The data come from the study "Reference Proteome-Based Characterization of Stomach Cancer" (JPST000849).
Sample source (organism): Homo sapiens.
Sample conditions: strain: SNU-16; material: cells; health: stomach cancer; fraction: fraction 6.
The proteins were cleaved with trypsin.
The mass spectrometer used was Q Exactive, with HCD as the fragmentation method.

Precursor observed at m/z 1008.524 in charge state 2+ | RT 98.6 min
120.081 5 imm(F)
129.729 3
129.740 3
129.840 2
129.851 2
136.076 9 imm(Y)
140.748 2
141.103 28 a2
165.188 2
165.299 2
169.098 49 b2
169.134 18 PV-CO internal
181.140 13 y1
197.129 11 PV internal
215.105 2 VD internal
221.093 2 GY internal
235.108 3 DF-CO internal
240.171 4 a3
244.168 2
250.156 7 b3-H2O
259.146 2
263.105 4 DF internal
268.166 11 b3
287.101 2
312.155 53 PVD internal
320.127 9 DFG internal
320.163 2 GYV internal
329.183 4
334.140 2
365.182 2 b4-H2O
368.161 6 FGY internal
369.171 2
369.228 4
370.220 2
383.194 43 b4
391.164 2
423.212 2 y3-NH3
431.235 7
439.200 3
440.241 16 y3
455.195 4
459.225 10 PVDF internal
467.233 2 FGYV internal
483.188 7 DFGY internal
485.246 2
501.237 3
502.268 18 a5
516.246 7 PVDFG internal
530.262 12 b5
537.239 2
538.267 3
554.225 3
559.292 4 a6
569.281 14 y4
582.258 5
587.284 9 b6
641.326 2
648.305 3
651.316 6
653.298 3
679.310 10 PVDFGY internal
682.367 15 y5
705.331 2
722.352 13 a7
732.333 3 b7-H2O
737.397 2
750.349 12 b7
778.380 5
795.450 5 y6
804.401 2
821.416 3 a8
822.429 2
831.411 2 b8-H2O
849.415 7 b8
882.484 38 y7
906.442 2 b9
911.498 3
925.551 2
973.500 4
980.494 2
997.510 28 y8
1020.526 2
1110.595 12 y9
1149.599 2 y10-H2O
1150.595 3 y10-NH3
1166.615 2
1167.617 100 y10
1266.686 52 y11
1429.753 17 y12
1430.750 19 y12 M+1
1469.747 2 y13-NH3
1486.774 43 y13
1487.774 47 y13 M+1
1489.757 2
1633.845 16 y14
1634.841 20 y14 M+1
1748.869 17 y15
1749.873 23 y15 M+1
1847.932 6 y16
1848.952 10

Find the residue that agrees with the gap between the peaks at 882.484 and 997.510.
For a gap of 115.026, the match is aspartate (D), with residue mass 115.027.

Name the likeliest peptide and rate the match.
APVDFGYVGIDSILEQMR[Label:13C(6)] (good, 90%)

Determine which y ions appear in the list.
y1, y3, y4, y5, y6, y7, y8, y9, y10, y11, y12, y13, y14, y15 and y16.